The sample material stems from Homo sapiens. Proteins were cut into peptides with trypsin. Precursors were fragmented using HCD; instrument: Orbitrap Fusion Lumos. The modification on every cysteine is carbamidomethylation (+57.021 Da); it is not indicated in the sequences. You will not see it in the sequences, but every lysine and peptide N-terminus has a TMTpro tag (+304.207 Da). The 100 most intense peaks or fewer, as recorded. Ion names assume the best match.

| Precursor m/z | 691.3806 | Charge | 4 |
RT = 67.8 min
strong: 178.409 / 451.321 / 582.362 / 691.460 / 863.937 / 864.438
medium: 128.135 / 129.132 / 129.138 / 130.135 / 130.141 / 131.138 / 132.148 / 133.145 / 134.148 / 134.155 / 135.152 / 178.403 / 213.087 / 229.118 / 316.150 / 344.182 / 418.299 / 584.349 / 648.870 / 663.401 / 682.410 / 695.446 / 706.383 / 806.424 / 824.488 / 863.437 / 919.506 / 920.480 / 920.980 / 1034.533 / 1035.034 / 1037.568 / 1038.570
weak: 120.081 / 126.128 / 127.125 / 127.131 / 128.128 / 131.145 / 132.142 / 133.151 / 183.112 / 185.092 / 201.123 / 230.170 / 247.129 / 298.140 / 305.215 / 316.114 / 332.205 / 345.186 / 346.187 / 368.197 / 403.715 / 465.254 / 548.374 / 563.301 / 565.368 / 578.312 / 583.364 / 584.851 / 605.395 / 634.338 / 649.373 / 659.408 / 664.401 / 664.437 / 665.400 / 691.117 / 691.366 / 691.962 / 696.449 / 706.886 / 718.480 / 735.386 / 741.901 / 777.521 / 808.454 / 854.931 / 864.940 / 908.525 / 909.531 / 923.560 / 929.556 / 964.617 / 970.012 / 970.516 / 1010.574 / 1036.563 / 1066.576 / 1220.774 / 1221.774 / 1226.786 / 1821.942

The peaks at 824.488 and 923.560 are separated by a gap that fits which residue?
The step is 99.072; valine (V) has residue mass 99.068 and matches it.

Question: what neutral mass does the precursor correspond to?
2761.493 Da, the result of (m/z minus 1.00728) times 4.

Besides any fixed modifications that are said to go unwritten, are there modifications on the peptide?
None.

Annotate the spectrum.
451.321 is y1+ | 582.362 is y2+ | 695.446 is y3+ | 824.488 is y4+ | 923.560 is y5+ | 563.301 is b2+ | 634.338 is b3+ | 735.386 is b4+ | 584.349 is b5++ | 648.870 is b6++ | 706.383 is b7++ | 741.901 is b8++ | 806.424 is b9++ | 863.937 is b10++ | 920.480 is b11++ | 970.012 is b12++ | 1034.533 is b13++ | 854.931 is b10-H2O++ | 1821.942 is b11-H2O+ | 201.123 is int(DI-CO) | 229.118 is int(DI) | 316.114 is int(EDA) | 663.401 is int(TKE) | 305.215 is cleaved tag | 126.128 is reporter ion | 127.125 is reporter ion | 127.131 is reporter ion | 128.128 is reporter ion | 128.135 is reporter ion | 129.132 is reporter ion | 129.138 is reporter ion | 130.135 is reporter ion | 130.141 is reporter ion | 131.138 is reporter ion | 131.145 is reporter ion | 132.142 is reporter ion | 132.148 is reporter ion | 133.145 is reporter ion | 133.151 is reporter ion | 134.148 is reporter ion | 134.155 is reporter ion | 135.152 is reporter ion | 583.364 is y2+ isotope | 584.851 is b5++ isotope | 649.373 is b6++ isotope | 664.401 is int(TKE) isotope | 696.449 is y3+ isotope | 706.886 is b7++ isotope | 864.438 is b10++ isotope | 864.940 is b10++ 2nd isotope | 920.980 is b11++ isotope | 970.516 is b12++ isotope | 1035.034 is b13++ isotope

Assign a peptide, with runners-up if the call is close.
#1 EEATKEDAEDIVEIMK (confidence 99%)
Probable co-eluting peptide: IFVLGPK (2+), giving 548.374 is y2+ | 565.368 is b2+ | 605.395 is y3+ | 664.437 is b3+ | 718.480 is y4+ | 777.521 is b4+ | 964.617 is y6+